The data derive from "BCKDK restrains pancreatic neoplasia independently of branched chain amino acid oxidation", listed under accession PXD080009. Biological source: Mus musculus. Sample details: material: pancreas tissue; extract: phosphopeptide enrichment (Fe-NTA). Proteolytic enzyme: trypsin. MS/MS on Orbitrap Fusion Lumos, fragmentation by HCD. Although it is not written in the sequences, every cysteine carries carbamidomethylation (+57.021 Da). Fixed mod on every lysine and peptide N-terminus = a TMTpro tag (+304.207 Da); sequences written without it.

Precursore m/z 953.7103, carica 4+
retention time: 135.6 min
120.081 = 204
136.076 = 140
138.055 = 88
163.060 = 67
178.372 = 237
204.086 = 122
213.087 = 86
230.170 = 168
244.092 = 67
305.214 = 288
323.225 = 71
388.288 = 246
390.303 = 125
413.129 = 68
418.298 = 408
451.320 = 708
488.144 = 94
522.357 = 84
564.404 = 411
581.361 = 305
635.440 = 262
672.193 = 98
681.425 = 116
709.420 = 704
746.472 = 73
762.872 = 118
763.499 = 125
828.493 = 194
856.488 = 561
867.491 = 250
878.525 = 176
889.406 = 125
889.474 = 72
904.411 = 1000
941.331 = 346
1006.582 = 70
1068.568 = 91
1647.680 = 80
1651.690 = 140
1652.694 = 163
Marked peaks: [(451.320, "y(1) +K"), (564.404, "y(2) +L"), (635.440, "y(3) +A"), (763.499, "y(4) +Q"), (878.525, "y(5) +D"), (1006.582, "y(6) +Q"), (418.298, "b(1) +I"), (581.361, "b(2) +Y"), (709.420, "b(3) +Q"), (856.488, "b(4) +F"), (1068.568, "b(6) +PD"), (746.472, "y(4)-NH3"), (390.303, "a(1)"), (681.425, "a(3)"), (828.493, "a(4)"), (213.087, "PD internal"), (244.092, "QD internal"), (488.144, "PDCD internal"), (120.081, "F immonium"), (136.076, "Y immonium"), (305.214, "whole tag")]
Call: IYQFPDCDS[+79.9663]DEDEDFKLQDQALK (99%)
Modified residues: phosphorylation on S9; Elemental formula: C146[13C]21H255N32[15N]6O58PS; Monoisotopic mass: 3810.8157 Da; Explained intensity: 60%; Bond coverage: 11 of 22; Source protein: Septin-4 (Septin4, P28661); Position in protein: 317-339; Species: Mus musculus; Observed mass: 3810.812 Da; Residues the ladder does not order: P5-D6, C7-L17